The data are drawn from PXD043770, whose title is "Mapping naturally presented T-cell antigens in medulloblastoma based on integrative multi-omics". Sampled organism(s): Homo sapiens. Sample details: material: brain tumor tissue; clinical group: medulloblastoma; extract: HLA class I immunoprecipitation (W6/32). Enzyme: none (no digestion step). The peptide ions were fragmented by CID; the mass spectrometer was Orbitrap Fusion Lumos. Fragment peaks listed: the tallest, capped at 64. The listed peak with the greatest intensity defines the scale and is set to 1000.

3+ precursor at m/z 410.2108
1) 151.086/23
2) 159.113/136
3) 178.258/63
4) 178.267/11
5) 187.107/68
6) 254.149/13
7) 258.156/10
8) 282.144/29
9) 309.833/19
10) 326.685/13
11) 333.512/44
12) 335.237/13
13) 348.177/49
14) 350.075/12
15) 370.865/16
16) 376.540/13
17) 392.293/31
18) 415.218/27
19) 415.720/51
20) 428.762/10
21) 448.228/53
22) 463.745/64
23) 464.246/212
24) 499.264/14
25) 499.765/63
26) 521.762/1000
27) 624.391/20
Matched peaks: 258.156 is y4++ | 326.685 is y5++ | 521.762 is y8++ | 348.177 is y8+++ | 187.107 is b2+ | 159.113 is a2+
What it could be:
- SVFNEHPSRR (prob. 0.90)
Chemical formula: C52H81N19O16 | Theoretical neutral mass: 1227.6109 Da | Precursor error: -0.2 ppm | Matched intensity: 61% | Backbone bonds with an ion: 3 of 9 | Species: Homo sapiens